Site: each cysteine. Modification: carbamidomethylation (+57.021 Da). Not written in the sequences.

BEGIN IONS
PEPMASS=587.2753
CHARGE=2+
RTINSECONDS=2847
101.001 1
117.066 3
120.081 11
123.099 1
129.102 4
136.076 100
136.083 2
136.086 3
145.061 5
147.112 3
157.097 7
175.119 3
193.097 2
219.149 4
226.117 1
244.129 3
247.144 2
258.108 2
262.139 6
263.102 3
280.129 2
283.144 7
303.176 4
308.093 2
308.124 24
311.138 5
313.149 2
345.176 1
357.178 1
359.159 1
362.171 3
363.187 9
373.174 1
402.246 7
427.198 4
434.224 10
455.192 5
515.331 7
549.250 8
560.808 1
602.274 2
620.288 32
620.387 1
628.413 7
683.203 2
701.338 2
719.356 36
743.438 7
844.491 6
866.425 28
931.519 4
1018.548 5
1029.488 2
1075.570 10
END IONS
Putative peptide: SGYFVADATDK
Estimated confidence: 0.99
Formula: C52H76N12O19
Cleavages seen: 9 of 10
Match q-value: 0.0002
Residues whose order the peaks leave open: S1-G2
Labelled peaks:
y1+	147.112
y2+	262.139
y3+	363.187
y4+	434.224
y5+	549.250
y6+	620.288
y7+	719.356
y8+	866.425
y9+	1029.488
b2+	145.061
b3+	308.124
b4+	455.192
y1-H2O+	129.102
y2-H2O+	244.129
y3-H2O+	345.176
y6-H2O+	602.274
a2+	117.066
a3+	280.129
a4+	427.198
int(FV-CO)	219.149
int(FV)	247.144
int(ADA)	258.108
int(YF-CO)	283.144
int(YF)	311.138
int(VADA)	357.178
imm F	120.081
imm Y	136.076
Probable co-eluting peptide: VGSSTDLIVQR, charge 2, m/z 587.83; its peaks: b2+ 157.097, y1+ 175.119, y2+ 303.176, y3+ 402.246, y4+ 515.331, y5+ 628.413, y6+ 743.438, y7+ 844.491, y8+ 931.519, y9+ 1018.548, y10+ 1075.570

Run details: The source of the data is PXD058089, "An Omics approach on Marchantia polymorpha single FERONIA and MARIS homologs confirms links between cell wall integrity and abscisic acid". Material from Marchantia polymorpha was analysed. Experimental condition: run type: fraction series; material: thallus with rhizoids; pooled conditions: Tak-1, Tak-2, Mpfer-1, Mpmri-1; extract: strong cation exchange fractionation; fraction: SCX fraction 5. Digestion: trypsin. Mass spectrometer: Q Exactive Plus. Fragmentation method: HCD.